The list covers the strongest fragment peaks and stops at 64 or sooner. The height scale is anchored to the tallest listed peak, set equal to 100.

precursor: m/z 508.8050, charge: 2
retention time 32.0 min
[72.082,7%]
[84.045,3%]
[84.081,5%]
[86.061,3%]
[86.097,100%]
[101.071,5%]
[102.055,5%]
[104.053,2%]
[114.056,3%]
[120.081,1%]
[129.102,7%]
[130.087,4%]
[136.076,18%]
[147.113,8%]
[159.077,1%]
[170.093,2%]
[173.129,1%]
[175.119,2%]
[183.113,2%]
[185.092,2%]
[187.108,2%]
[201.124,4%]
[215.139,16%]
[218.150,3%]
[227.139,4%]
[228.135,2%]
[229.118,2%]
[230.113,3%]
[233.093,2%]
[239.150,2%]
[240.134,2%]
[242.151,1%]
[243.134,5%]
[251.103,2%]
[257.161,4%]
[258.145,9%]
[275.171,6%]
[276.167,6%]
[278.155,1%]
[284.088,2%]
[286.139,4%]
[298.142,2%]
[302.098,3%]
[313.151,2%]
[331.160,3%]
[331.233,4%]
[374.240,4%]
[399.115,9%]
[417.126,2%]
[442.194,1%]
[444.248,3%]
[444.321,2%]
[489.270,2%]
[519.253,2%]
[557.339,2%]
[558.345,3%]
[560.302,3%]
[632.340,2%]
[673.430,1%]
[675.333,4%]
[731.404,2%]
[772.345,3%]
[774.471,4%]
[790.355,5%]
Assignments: 147.113 y1, 275.171 y2, 673.430 y6, 774.471 y7, 243.134 b2, 129.102 y1-H2O, 130.087 y1-NH3, 257.161 y2-H2O, 258.145 y2-NH3, 215.139 a2, 242.151 int LQ, 84.045 Imm-E-H2O, 84.081 Imm-K-NH3, 86.097 Imm-L/I, 101.071 Imm-Q, 102.055 Imm-E
Leading candidate: LETTLALQK, uncertain; LETTQILAK, outside chance
Another sequence also explains some of the peaks.

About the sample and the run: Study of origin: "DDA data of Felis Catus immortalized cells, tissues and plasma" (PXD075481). Source organism: Felis catus. Conditions of this sample: material: brain tissue; health: healthy. Proteolysis: trypsin. Acquired on Q Exactive HF with HCD.